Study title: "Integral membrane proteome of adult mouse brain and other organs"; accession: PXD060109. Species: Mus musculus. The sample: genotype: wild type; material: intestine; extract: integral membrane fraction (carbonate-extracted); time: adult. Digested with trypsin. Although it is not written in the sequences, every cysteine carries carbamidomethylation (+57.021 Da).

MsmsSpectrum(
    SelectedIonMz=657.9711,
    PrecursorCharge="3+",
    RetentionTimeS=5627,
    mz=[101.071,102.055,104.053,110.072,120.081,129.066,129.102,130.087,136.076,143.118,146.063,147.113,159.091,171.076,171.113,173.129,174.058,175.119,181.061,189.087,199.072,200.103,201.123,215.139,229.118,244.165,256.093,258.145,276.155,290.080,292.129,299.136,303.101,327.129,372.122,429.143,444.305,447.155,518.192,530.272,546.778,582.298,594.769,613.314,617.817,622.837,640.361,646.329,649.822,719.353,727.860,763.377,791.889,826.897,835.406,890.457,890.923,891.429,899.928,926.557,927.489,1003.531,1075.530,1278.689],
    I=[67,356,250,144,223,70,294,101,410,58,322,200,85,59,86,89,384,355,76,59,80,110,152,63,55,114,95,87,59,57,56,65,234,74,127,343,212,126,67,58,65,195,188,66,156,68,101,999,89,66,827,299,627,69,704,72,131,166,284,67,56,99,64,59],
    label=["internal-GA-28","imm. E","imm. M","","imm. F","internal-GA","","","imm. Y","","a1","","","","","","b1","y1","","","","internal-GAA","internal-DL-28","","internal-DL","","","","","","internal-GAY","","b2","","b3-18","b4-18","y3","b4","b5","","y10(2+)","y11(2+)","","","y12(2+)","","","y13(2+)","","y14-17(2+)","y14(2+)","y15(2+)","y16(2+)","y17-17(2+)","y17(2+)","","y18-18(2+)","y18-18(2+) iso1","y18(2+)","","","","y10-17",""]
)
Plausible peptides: {"(+42.01)-MESGAYGAANAGGSFDLRR": 0.99}
Molecular formula: C82H126N26O29S | Precursor mass error: +0.5 ppm | Intensity explained: 75% | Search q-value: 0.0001 | Observed mass: 1970.891 Da